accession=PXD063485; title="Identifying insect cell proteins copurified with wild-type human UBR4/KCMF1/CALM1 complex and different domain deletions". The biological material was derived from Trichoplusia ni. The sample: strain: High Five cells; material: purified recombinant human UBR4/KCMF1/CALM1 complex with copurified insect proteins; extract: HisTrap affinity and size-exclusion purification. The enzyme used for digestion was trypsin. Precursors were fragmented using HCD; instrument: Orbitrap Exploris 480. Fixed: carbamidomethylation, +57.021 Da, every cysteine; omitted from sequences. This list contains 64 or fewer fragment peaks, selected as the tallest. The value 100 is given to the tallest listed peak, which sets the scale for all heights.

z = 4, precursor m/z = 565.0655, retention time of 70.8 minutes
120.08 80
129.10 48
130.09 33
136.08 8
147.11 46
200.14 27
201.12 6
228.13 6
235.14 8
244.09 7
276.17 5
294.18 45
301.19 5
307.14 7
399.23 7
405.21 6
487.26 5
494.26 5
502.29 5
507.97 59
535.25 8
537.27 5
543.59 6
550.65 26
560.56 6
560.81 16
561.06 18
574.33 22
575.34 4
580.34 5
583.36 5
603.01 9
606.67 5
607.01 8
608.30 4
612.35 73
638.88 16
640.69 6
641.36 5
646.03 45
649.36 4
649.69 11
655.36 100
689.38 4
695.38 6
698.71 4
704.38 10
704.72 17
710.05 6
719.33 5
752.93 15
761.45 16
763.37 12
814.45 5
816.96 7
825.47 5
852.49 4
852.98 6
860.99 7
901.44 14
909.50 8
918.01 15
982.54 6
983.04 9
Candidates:
1. LRELERVRLQLDQANEFK (firm, 99%)
Formula: C98H165N31O30 | Theoretical neutral mass: 2256.2339 Da | Error: -0.4 ppm | Intensity explained: 76% | Cleavages seen: 9 of 17 | Protein: Dynactin subunit 1 (LOC113492373, A0A7E5VBP3)
Fragment annotation: 120.08 imm F; 129.10 y1-H2O; 130.09 y1-NH3; 147.11 y1; 244.09 int(DQ); 276.17 y2-H2O; 294.18 y2; 399.23 b3; 405.21 y3-H2O; 507.97 b12(3+); 537.27 y4; 550.65 b13(3+); 560.56 parent-H2O(4+); 560.81 parent-NH3(4+); 561.06 parent-NH3(4+) iso1; 574.33 b14(3+); 583.36 b9(2+); 608.30 y5; 612.35 b15(3+); 638.88 b10-NH3(2+); 641.36 b5; 655.36 b16(3+); 704.38 b17(3+); 704.72 b17(3+) iso1; 719.33 y6-NH3; 752.93 b12-NH3(2+); 761.45 b12(2+); 816.96 b13-NH3(2+); 825.47 b13(2+); 852.49 b14-NH3(2+); 852.98 b14-NH3(2+) iso1; 860.99 b14(2+); 909.50 b15-NH3(2+); 918.01 b15(2+); 982.54 b16(2+); 983.04 b16(2+) iso1